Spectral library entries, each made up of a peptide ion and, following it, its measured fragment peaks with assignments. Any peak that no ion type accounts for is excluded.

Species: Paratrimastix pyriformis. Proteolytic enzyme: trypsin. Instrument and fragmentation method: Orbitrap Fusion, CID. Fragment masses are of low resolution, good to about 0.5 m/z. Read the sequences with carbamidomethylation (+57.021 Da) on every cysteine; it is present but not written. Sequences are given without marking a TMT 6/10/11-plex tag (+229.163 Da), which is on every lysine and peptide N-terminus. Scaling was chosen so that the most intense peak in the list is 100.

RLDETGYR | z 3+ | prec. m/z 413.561
626.26 : 4.1% = y5 isotope
625.29 : 28.6% = y5
532.97 : 18.1% = b7++
497.24 : 1.2% = y4 isotope
496.23 : 14.7% = y4
451.35 : 11.0% = b6++
407.64 : 17.4% = prec-H2O+++
396.19 : 3.9% = y3 isotope
395.22 : 12.4% = y3
372.40 : 9.3% = b4++
358.37 : 3.6% = a1
338.36 : 2.2% = y2
307.79 : 100.0% = b3++
175.18 : 6.1% = y1
Confidence: very high, 99%

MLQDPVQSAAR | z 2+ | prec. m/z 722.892
1270.78 : 4.6% = b10
1199.78 : 2.3% = b9
1085.80 : 1.4% = y10 isotope
1084.68 : 14.1% = y10
1041.67 : 4.4% = b7
971.56 : 8.6% = y9
954.50 : 2.1% = y9-NH3
913.60 : 7.0% = b6
843.43 : 7.3% = y8
728.40 : 63.6% = y7
717.36 : 100.0% = b4
714.06 : 12.4% = prec-H2O++
710.39 : 6.6% = y7-H2O
700.29 : 3.2% = b4-NH3
603.34 : 1.4% = b3 isotope
602.36 : 14.2% = b3
532.17 : 2.2% = y5
515.22 : 2.1% = y5-NH3
474.35 : 14.8% = b2
404.25 : 2.2% = y4
361.24 : 16.5% = b1
333.26 : 4.5% = a1
Confidence: very high, 99%

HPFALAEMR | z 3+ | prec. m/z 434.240
837.42 : 3.8% = y7
691.54 : 3.6% = y6 isotope
690.39 : 47.6% = y6
683.53 : 1.5% = b4 isotope
682.37 : 11.8% = b4
620.35 : 3.3% = y5 isotope
619.30 : 28.1% = y5
507.24 : 4.7% = y4 isotope
506.24 : 39.6% = y4
498.41 : 26.4% = b7++
467.89 : 100.0% = y8++
428.26 : 15.3% = prec-H2O+++
417.30 : 13.3% = y3-H2O
398.43 : 49.9% = b5++
367.30 : 75.2% = b1
341.73 : 70.3% = b4++
339.27 : 3.9% = a1
306.21 : 68.8% = y2
175.22 : 5.0% = y1
157.13 : 2.1% = y1-H2O
Confidence: very high, 99%

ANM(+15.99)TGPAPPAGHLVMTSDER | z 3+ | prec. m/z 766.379
1313.65 : 5.7% = y12 isotope
1312.77 : 6.4% = y12
1215.72 : 3.2% = y11
1211.77 : 3.0% = b11 isotope
1210.70 : 3.4% = b11
1154.69 : 1.8% = b10 isotope
1153.59 : 2.0% = b10
1145.76 : 2.0% = y10 isotope
1144.58 : 3.9% = y10
1088.51 : 2.2% = y9 isotope
1087.58 : 2.5% = y9
950.49 : 7.0% = y8
889.54 : 24.5% = b7 isotope
888.42 : 47.3% = b7
838.57 : 8.8% = y7 isotope
837.38 : 19.5% = y7
780.67 : 9.3% = b14++
738.35 : 12.2% = y6
730.72 : 12.2% = b13++
721.41 : 4.2% = b5 isotope
720.36 : 10.6% = b5
705.66 : 100.0% = y13++
674.54 : 27.1% = b12++
607.23 : 5.7% = y5
304.24 : 25.2% = y2
Confidence: very high, 99%